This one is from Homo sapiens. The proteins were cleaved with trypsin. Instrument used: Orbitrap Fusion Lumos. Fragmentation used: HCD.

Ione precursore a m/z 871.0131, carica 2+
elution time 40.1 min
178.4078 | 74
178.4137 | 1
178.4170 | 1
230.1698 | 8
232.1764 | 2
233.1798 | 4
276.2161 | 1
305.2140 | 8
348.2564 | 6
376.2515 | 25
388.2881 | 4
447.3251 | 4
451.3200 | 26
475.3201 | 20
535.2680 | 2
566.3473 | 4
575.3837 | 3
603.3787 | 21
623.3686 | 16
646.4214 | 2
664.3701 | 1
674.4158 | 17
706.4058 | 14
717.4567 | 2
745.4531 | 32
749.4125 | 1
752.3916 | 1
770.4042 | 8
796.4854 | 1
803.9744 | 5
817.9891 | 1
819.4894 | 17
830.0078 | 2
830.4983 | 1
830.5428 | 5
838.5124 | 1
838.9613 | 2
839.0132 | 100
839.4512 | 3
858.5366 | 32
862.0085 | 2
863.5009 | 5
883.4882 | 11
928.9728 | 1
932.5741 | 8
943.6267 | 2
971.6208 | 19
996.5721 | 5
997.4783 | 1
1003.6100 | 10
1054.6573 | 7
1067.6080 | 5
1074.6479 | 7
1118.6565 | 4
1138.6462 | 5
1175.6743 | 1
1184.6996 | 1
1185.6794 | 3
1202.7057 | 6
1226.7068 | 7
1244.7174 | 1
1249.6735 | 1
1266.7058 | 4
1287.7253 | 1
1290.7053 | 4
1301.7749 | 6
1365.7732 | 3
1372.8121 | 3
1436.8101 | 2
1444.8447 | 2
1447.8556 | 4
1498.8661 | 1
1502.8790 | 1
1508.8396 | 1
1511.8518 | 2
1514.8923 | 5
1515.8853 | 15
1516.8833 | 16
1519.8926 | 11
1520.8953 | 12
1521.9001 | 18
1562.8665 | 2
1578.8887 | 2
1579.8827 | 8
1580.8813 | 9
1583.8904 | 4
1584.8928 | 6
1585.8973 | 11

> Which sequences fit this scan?
- [+304.2071]-AVQAAILM[+15.9949]GDK[+304.2071] 99%

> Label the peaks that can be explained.
305.2140,intact tag
348.2564,a1+
376.2515,b1+
447.3251,a2+
451.3200,y1+
475.3201,b2+
566.3473,y2+
575.3837,a3+
603.3787,b3+
623.3686,y3+
646.4214,a4+
674.4158,b4+
706.4058,y4-CH4SO+
717.4567,a5+
745.4531,b5+
752.3916,y4-H2O+
770.4042,y4+
819.4894,y5-CH4SO+
830.5428,a6+
839.0132,precursor-CH4SO++
858.5366,b6+
862.0085,precursor-H2O++
883.4882,y5+
932.5741,y6-CH4SO+
943.6267,a7+
971.6208,b7+
996.5721,y6+
1003.6100,y7-CH4SO+
1054.6573,b8-CH4SO+
1067.6080,y7+
1074.6479,y8-CH4SO+
1118.6565,b8+
1138.6462,y8+
1175.6743,b9+
1202.7057,y9-CH4SO+
1226.7068,b10-CH4SO+
1249.6735,y9-NH3+
1266.7058,y9+
1290.7053,b10+
1301.7749,y10-CH4SO+
1365.7732,y10+

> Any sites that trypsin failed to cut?
Missed cleavages: none.